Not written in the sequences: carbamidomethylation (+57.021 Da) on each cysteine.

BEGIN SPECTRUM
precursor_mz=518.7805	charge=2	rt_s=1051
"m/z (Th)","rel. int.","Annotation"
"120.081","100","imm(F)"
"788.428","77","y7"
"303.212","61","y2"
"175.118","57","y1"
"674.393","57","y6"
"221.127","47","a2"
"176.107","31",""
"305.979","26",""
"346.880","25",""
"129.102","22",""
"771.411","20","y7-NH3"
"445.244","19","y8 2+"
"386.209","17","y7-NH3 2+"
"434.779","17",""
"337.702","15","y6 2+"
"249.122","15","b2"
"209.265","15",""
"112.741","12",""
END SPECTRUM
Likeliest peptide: FTNGGKEKR
Conf.: secure, 99%
Modifications: none
Theoretical neutral mass: 1035.5461 Da
Error: +0.3 ppm
Explained intensity: 77%
Source protein: NADH dehydrogenase [ubiquinone] 1 alpha subcomplex subunit 1 (NDUFA1, O15239)
Residues: 29-37
Measured neutral mass: 1035.546 Da
Order taken from the database: G4-E7

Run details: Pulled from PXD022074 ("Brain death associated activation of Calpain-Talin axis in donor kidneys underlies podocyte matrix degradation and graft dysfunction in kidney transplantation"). Organism of origin: Homo sapiens. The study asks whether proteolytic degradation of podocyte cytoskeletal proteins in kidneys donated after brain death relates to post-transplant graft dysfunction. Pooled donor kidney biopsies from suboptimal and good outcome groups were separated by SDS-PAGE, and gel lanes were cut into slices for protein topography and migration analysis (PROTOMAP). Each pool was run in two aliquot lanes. Recorded for this sample: run type: fraction series; material: kidney cortex biopsy, pooled; fraction: gel slice 24. Enzymatic digestion was performed using trypsin. MS instrument: Q Exactive HF.